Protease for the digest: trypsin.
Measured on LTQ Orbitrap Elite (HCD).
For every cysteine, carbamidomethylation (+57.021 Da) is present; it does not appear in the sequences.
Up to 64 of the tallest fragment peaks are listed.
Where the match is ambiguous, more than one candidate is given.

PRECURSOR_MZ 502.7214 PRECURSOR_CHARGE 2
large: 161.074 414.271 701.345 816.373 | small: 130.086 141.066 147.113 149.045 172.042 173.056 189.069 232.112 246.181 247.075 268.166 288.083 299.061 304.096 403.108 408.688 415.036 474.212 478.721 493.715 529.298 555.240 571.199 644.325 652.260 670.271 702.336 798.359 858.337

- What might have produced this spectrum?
  1) GMDGDDPAVK, secure, 99%

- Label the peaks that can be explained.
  {"147.113": "y1 +K", "246.181": "y2 +V", "414.271": "y4 +PA", "529.298": "y5 +D", "644.325": "y6 +D", "701.345": "y7 +G", "816.373": "y8 +D", "408.688": "y8++", "474.212": "y9++ +M", "189.069": "b2 +GM", "304.096": "b3 +D", "858.337": "b9", "130.086": "y1-NH3", "798.359": "y8-H2O", "161.074": "a2", "493.715": "precursor-H2O++", "173.056": "int(DG)", "247.075": "int(MD)", "268.166": "int(PAV)", "288.083": "int(DGD)", "403.108": "int(DGDD)"}

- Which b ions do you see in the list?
  b2, b3 and b9.

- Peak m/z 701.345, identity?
  The annotation at m/z 701.345 is y7, which stands for the last 7 residues (GDDPAVK), charge 1+.

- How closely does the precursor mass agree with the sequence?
  The computed m/z is 502.7213; the error is therefore +0.2 ppm.